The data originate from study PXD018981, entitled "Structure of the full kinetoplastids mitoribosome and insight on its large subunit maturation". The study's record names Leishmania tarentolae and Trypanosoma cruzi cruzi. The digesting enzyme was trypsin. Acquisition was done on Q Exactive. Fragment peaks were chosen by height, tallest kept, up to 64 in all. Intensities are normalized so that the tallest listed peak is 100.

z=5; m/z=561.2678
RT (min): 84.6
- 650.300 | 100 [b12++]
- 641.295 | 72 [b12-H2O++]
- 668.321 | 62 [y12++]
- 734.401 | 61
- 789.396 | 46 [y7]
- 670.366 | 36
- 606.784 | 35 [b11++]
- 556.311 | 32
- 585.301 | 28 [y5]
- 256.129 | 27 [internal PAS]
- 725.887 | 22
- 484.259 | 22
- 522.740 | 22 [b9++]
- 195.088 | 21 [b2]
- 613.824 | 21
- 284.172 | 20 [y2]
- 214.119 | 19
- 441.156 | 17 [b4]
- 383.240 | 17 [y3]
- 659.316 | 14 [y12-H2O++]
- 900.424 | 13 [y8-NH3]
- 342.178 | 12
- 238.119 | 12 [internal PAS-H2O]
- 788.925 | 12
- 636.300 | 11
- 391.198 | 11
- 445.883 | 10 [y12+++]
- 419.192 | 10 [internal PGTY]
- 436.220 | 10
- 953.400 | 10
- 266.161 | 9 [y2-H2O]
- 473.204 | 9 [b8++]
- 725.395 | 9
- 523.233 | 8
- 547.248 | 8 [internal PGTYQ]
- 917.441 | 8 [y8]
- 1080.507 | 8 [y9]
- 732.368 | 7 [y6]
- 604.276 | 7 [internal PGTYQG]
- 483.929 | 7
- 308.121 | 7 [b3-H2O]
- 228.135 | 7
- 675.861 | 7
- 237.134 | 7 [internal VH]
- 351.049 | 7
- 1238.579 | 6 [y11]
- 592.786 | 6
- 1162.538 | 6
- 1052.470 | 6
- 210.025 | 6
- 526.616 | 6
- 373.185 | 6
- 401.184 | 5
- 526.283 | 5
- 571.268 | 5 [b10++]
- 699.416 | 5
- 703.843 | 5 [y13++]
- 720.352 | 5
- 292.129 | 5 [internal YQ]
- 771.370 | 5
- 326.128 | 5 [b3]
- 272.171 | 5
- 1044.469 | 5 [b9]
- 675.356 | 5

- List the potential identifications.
  1. HGMDYQGRVPASPAPGTYQGFSDVHK: 0.99

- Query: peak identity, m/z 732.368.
  You are looking at y6 at m/z 732.368, which corresponds to the last 6 residues (FSDVHK), charge 1+.

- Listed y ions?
  y2, y3, y5, y6, y7, y8, y9, y11, y12 and y13.